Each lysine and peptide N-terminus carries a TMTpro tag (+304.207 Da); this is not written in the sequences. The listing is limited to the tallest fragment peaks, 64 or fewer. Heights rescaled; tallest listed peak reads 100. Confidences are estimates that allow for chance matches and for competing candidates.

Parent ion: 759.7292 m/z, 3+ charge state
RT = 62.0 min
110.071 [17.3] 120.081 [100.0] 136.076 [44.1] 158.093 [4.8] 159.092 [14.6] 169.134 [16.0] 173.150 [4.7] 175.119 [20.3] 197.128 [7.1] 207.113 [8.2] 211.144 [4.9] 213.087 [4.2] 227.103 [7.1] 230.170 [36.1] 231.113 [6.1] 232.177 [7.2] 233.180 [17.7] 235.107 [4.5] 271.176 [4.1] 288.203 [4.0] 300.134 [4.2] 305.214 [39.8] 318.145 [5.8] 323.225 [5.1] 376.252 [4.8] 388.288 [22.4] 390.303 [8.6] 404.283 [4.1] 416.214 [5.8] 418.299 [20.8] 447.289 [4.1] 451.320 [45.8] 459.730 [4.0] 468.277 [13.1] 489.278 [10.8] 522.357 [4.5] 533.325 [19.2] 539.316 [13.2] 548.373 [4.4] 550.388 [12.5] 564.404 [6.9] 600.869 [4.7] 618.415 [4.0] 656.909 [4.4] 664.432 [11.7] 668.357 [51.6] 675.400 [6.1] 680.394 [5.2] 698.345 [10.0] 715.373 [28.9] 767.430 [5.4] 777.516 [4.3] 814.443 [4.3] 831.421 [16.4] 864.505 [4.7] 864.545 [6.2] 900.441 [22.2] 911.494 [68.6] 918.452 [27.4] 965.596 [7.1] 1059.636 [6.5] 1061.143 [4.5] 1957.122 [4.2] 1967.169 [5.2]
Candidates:
#1 YAEYSFTSLPVPESNLR - 0.99
Mods: only the fixed ones
Formula: C98[13C]7H158N22[15N]2O32
Theoretical neutral mass: 2276.1650 Da
Explained intensity: 59%
Backbone bonds with an ion: 11 of 16
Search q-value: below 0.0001
Protein: Telomere-associated protein RIF1 (RIF1, Q5UIP0)
Position in protein: 1659-1675
Species: Homo sapiens
Order not fixed by the main ion series: F6-L9, P12-E13, S14-N15
Annotation:
110.071 [17.3] [?] 120.081 [100.0] [imm. F] 136.076 [44.1] [imm. Y] 158.093 [4.8] [y1-NH3+] 159.092 [14.6] [?] 169.134 [16.0] [PV-CO internal] 173.150 [4.7] [?] 175.119 [20.3] [y1+] 197.128 [7.1] [PV internal] 207.113 [8.2] [SF-CO internal] 211.144 [4.9] [LP internal] 213.087 [4.2] [?] 227.103 [7.1] [PE internal] 230.170 [36.1] [?] 231.113 [6.1] [?] 232.177 [7.2] [?] 233.180 [17.7] [?] 235.107 [4.5] [SF internal] 271.176 [4.1] [y2-NH3+] 288.203 [4.0] [y2+] 300.134 [4.2] [?] 305.214 [39.8] [cleaved tag] 318.145 [5.8] [?] 323.225 [5.1] [?] 376.252 [4.8] [?] 388.288 [22.4] [?] 390.303 [8.6] [?] 404.283 [4.1] [?] 416.214 [5.8] [?] 418.299 [20.8] [?] 447.289 [4.1] [?] 451.320 [45.8] [?] 459.730 [4.0] [?] 468.277 [13.1] [b1+] 489.278 [10.8] [y4+] 522.357 [4.5] [?] 533.325 [19.2] [?] 539.316 [13.2] [b2+] 548.373 [4.4] [?] 550.388 [12.5] [?] 564.404 [6.9] [?] 600.869 [4.7] [?] 618.415 [4.0] [?] 656.909 [4.4] [?] 664.432 [11.7] [?] 668.357 [51.6] [b3+] 675.400 [6.1] [?] 680.394 [5.2] [?] 698.345 [10.0] [y6-NH3+] 715.373 [28.9] [y6+] 767.430 [5.4] [?] 777.516 [4.3] [?] 814.443 [4.3] [y7+] 831.421 [16.4] [b4+] 864.505 [4.7] [?] 864.545 [6.2] [?] 900.441 [22.2] [b5-H2O+] 911.494 [68.6] [y8+] 918.452 [27.4] [b5+] 965.596 [7.1] [?] 1059.636 [6.5] [?] 1061.143 [4.5] [?] 1957.122 [4.2] [?] 1967.169 [5.2] [?]

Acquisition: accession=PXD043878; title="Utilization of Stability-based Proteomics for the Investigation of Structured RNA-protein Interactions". Species: Homo sapiens. Recorded for this sample: strain: LNCaP; material: nuclear lysate. Protein digestion was performed with trypsin. Fragment spectra were generated by HCD and measured on Orbitrap Exploris 480.